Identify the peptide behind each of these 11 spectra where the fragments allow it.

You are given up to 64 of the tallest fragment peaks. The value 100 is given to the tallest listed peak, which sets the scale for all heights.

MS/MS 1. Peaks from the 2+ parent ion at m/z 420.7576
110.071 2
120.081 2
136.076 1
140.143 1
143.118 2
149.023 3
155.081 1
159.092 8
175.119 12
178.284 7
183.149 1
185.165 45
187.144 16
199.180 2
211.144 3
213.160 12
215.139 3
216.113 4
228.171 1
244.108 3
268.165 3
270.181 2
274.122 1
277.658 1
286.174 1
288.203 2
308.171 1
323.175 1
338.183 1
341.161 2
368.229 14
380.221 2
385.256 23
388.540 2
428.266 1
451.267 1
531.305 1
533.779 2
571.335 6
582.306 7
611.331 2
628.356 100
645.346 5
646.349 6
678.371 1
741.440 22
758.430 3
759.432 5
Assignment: VLGWPLR
Assignment confidence: almost certain
Modified residues: none; Share of listed intensity explained: 76%; Cleavages seen: 6 of 6; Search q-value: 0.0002
Peak identities: {"628.36": "y5", "185.17": "a2", "385.26": "y3", "741.44": "y6", "368.23": "y3-NH3", "213.16": "b2", "175.12": "y1", "159.09": "immonium W", "571.34": "y4", "216.11": "GW-CO internal", "244.11": "GW internal", "211.14": "PL internal", "270.18": "b3", "611.33": "y5-NH3", "288.20": "y2", "341.16": "GWP internal", "183.15": "PL-CO internal", "286.17": "y4 2+", "277.66": "y4-NH3 2+"}

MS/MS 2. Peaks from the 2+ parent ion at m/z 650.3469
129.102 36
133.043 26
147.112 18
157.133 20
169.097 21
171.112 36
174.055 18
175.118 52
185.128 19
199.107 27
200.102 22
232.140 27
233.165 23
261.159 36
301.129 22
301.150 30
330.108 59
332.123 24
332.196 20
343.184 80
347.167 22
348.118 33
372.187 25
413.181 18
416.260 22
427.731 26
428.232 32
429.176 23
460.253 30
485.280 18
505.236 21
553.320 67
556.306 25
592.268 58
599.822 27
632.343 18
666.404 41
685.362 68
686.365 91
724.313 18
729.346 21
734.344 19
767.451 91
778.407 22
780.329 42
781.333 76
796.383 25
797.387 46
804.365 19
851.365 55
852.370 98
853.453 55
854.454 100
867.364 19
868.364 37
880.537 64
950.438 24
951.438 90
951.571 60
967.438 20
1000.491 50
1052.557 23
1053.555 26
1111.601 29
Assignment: TSC[Carbamidomethyl]ALTIHAIGR
Assignment confidence: almost certain
Modified residues: carbamidomethylation on C3; Share of listed intensity explained: 22%; Cleavages seen: 10 of 11; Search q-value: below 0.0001
Peak identities: {"767.45": "y7", "553.32": "y5", "880.54": "y8", "951.57": "y9", "175.12": "y1", "666.40": "y6", "1111.60": "y10", "232.14": "y2", "599.82": "y11 2+", "133.04": "immonium C(cam)", "556.31": "y10 2+", "416.26": "y4"}

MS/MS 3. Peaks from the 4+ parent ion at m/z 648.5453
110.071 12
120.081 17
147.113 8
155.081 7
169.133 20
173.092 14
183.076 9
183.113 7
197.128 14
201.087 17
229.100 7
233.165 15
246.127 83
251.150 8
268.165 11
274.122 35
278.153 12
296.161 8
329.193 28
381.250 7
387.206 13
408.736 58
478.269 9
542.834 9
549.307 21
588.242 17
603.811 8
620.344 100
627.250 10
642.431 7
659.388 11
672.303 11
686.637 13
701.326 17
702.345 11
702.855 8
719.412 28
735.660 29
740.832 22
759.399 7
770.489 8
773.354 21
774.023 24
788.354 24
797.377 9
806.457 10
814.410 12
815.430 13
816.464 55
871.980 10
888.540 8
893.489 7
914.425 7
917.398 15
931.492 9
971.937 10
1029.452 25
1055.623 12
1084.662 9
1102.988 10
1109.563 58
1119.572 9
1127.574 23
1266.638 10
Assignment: C[Carbamidomethyl]LLFDDSFLHAAFHEGSAEDGPR
Assignment confidence: almost certain
Modified residues: carbamidomethylation on C1; Share of listed intensity explained: 33%; Cleavages seen: 11 of 22; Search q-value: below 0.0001
Peak identities: {"246.13": "a2", "274.12": "b2", "735.66": "y20 3+", "329.19": "y3", "1029.45": "y19 2+", "788.35": "y8", "740.83": "y14 2+", "773.35": "y21 3+", "120.08": "immonium F", "917.40": "y9", "387.21": "b3", "686.64": "y19 3+", "110.07": "immonium H", "672.30": "y13 2+", "971.94": "y18 2+", "1102.99": "y20 2+", "797.38": "y15 2+", "914.43": "y17 2+"}

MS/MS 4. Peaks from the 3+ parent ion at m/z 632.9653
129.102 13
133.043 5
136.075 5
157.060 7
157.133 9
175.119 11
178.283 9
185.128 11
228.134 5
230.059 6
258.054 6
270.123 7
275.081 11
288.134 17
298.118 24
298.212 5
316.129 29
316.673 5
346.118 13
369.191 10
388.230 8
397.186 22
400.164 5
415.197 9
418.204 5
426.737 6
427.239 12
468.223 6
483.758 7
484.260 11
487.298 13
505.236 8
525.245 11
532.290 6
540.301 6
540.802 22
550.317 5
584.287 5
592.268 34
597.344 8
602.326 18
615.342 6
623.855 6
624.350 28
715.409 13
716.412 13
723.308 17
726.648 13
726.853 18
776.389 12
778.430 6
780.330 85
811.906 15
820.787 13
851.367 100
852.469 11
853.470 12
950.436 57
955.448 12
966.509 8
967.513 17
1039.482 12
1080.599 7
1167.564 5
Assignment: C[Carbamidomethyl]NAVGEVKDYEPPFGSK
Assignment confidence: highly likely
Modified residues: carbamidomethylation on C1; Share of listed intensity explained: 13%; Cleavages seen: 6 of 16; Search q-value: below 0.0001
Peak identities: {"726.85": "y13 2+", "811.91": "y15 2+", "346.12": "b3", "129.10": "y1-H2O", "1039.48": "y9", "776.39": "y14 2+", "275.08": "b2", "258.05": "b2-NH3", "133.04": "a1", "1167.56": "y10", "584.29": "y10 2+", "316.67": "y6 2+", "136.08": "immonium Y"}

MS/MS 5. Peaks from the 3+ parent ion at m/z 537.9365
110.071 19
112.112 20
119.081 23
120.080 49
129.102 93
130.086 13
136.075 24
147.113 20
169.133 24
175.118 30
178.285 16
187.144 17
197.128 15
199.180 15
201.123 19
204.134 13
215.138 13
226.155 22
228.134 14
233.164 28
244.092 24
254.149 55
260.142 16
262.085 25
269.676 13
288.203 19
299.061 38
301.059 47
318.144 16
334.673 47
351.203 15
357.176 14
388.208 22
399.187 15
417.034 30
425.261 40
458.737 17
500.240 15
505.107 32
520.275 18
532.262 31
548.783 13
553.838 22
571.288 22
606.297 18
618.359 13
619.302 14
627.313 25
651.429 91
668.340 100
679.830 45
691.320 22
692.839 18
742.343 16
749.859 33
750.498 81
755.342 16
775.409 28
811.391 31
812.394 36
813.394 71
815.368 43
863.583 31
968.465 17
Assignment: RGSQGDSKQQNGPPR
Assignment confidence: about even
Peak identities: {"668.34": "y6", "334.67": "y6 2+", "532.26": "precursor-NH3 3+", "175.12": "y1", "691.32": "y13-NH3 2+"}

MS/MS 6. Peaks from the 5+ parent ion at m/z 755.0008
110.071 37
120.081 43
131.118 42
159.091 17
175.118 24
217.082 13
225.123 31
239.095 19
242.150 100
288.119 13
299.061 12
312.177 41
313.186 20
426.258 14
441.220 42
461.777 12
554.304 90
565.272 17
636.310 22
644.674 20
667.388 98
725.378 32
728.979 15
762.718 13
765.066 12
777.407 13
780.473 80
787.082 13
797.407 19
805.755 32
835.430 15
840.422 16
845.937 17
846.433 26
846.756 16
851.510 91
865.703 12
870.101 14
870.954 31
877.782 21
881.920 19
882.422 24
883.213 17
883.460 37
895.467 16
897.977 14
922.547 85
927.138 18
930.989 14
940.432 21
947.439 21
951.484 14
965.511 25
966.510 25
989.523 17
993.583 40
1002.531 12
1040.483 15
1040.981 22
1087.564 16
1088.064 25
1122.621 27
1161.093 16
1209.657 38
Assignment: LQAGADLHAPLDHGATLLHVAAANGFSEAAALLLEHR
Assignment confidence: almost certain
Modified residues: none; Share of listed intensity explained: 62%; Cleavages seen: 20 of 36; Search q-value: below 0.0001
Peak identities: {"242.15": "b2", "667.39": "y5", "851.51": "y7", "554.30": "y4", "922.55": "y8", "780.47": "y6", "120.08": "immonium F", "441.22": "y3", "312.18": "y2", "993.58": "y9", "1209.66": "y11", "110.07": "immonium H", "805.76": "b25 3+", "225.12": "b2-NH3", "870.95": "y17 2+", "1122.62": "y10", "966.51": "b19 2+", "965.51": "y28 3+", "175.12": "y1", "644.67": "b19 3+", "313.19": "b3", "895.47": "y26 3+", "835.43": "y16 2+", "897.98": "b18 2+", "426.26": "y7 2+", "217.08": "SE internal", "288.12": "SEA internal", "461.78": "y8 2+"}

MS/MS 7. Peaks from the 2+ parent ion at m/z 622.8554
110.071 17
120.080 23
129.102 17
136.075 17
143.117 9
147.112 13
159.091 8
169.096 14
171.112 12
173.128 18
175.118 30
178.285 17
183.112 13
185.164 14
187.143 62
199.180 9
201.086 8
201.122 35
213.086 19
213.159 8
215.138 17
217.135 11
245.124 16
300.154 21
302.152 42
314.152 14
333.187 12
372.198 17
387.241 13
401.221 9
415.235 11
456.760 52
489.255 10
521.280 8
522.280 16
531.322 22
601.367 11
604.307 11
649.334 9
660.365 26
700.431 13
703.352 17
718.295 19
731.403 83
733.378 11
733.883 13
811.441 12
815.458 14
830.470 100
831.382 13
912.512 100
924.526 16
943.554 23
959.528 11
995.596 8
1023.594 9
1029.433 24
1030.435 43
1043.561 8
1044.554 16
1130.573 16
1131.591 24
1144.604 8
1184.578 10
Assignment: LGMIVAEVVSAR
Assignment confidence: almost certain
Modified residues: none; Share of listed intensity explained: 39%; Cleavages seen: 8 of 11; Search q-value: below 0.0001
Peak identities: {"912.51": "b9", "830.47": "y8", "731.40": "y7", "302.15": "b3", "175.12": "y1", "660.37": "y6", "943.55": "y9", "531.32": "y5", "300.15": "VAE internal", "387.24": "a4", "333.19": "y3", "171.11": "b2", "415.24": "b4", "143.12": "a2", "401.22": "GMIV internal"}

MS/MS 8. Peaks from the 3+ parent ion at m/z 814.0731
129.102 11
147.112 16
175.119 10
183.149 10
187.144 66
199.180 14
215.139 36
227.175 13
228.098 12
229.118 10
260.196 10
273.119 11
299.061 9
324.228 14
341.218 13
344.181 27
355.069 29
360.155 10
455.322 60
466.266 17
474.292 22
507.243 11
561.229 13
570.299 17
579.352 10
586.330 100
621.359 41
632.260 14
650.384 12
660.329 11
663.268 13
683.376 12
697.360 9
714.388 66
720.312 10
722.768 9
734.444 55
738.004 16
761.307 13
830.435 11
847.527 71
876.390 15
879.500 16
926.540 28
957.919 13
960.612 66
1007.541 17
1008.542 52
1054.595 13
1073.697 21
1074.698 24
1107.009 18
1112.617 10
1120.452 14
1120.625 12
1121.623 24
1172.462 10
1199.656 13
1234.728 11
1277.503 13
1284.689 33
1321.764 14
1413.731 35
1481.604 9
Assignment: ASSSGNQESSGQSC[Carbamidomethyl]IILLFDVIK
Assignment confidence: almost certain
Modified residues: carbamidomethylation on C14; Share of listed intensity explained: 28%; Cleavages seen: 11 of 22; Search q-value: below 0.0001
Peak identities: {"847.53": "y7", "960.61": "y8", "734.44": "y6", "621.36": "y5", "1074.70": "y9 isotope", "474.29": "y4", "1073.70": "y9", "147.11": "y1", "1120.45": "b12", "632.26": "b7", "761.31": "b8", "228.10": "b3-H2O", "129.10": "y1-H2O", "273.12": "SGQ internal", "260.20": "y2"}

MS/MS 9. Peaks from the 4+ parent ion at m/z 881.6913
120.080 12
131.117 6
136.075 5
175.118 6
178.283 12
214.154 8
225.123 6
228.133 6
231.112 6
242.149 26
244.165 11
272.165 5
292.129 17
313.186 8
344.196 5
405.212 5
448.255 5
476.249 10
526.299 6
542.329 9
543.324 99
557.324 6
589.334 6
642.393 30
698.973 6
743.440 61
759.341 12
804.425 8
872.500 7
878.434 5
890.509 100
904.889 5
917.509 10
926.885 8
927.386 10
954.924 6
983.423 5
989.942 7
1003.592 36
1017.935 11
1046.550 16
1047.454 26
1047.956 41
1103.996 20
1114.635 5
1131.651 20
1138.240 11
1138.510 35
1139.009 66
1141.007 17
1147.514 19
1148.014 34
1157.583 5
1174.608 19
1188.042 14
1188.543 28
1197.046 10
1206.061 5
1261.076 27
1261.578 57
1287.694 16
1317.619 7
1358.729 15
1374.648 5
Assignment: LQSDYVTDDHDREFSVADLSVQIFTVPSLAR
Assignment confidence: highly likely
Modified residues: none; Share of listed intensity explained: 75%; Cleavages seen: 13 of 30; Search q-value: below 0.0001
Peak identities: {"890.51": "y8", "543.32": "y5", "1139.01": "b20-NH3 2+", "743.44": "y7", "1261.58": "b22 2+ isotope", "1047.96": "b18 2+ isotope", "1003.59": "y9", "1138.51": "b20-H2O 2+", "1148.01": "b20 2+ isotope", "642.39": "y6", "1188.54": "b21-NH3 2+", "1261.08": "b22 2+", "242.15": "b2", "1047.45": "b18 2+", "1131.65": "y10", "1104.00": "b19 2+", "1147.51": "b20 2+", "1188.04": "b21-H2O 2+", "120.08": "immonium F", "1197.05": "b21 2+", "214.15": "a2", "313.19": "y6-NH3 2+", "989.94": "b17 2+", "872.50": "y8-H2O", "1317.62": "b23 2+", "175.12": "y1", "228.13": "VQ internal", "526.30": "y5-NH3", "557.32": "y10-H2O 2+", "225.12": "b2-NH3", "272.17": "y5 2+", "904.89": "b15 2+", "405.21": "FSVA internal", "136.08": "immonium Y"}

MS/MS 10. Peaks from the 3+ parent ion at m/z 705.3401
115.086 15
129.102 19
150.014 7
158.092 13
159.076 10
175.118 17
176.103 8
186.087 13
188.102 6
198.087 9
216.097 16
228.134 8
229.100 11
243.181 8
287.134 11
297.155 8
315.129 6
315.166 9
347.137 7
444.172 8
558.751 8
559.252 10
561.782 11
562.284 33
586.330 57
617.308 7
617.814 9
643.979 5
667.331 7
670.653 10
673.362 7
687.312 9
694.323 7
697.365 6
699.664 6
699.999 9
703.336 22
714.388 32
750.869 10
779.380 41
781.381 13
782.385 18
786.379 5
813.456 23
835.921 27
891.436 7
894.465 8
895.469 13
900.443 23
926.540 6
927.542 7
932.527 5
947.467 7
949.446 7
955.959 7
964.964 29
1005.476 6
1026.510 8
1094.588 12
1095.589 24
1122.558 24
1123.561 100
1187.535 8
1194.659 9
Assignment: NAEELGHEAFWEQELRR
Assignment confidence: highly likely
Modified residues: none; Share of listed intensity explained: 26%; Cleavages seen: 7 of 16; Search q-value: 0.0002
Peak identities: {"779.38": "y12 2+", "964.96": "y15 2+", "835.92": "y13 2+", "900.44": "y14 2+", "175.12": "y1", "186.09": "b2", "158.09": "a2", "287.13": "a3", "750.87": "y11 2+", "617.81": "y9 2+", "700.00": "precursor-NH3 3+ isotope", "444.17": "b4", "891.44": "y14-H2O 2+", "955.96": "y15-H2O 2+", "315.13": "b3", "699.66": "precursor-NH3 3+"}

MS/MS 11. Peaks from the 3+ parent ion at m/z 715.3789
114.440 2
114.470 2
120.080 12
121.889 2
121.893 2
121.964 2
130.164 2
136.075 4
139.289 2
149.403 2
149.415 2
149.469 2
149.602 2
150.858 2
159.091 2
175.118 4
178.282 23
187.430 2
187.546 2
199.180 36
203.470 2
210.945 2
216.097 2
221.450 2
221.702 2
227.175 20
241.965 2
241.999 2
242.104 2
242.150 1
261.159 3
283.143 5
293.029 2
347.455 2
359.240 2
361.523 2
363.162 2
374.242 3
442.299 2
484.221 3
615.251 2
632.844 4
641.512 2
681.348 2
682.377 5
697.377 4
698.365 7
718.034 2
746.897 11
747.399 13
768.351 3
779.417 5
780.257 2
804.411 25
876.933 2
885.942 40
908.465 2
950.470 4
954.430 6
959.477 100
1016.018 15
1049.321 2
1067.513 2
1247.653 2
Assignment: LLFYDEVSRLESFWALR
Assignment confidence: almost certain
Modified residues: none; Share of listed intensity explained: 74%; Cleavages seen: 11 of 16; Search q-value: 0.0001
Peak identities: {"959.48": "y15 2+", "885.94": "y14 2+", "199.18": "a2", "804.41": "y13 2+", "227.18": "b2", "1016.02": "y16 2+", "747.40": "y12 2+ isotope", "120.08": "immonium F", "746.90": "y12 2+", "682.38": "y11 2+", "779.42": "y6", "175.12": "y1", "632.84": "y10 2+", "950.47": "y15-H2O 2+", "136.08": "immonium Y", "374.24": "b3", "261.16": "LF internal", "1247.65": "y10-NH3", "876.93": "y14-H2O 2+", "159.09": "immonium W", "359.24": "y3", "908.47": "y7"}

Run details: Sample from Homo sapiens. Sample conditions: strain: U2OS; material: cells; genotype: overexpression of TMEM55B-GFP; extract: GFP immunoprecipitation, gel bands. For digestion, trypsin was used. Recorded with HCD fragmentation (instrument: Orbitrap Fusion Lumos).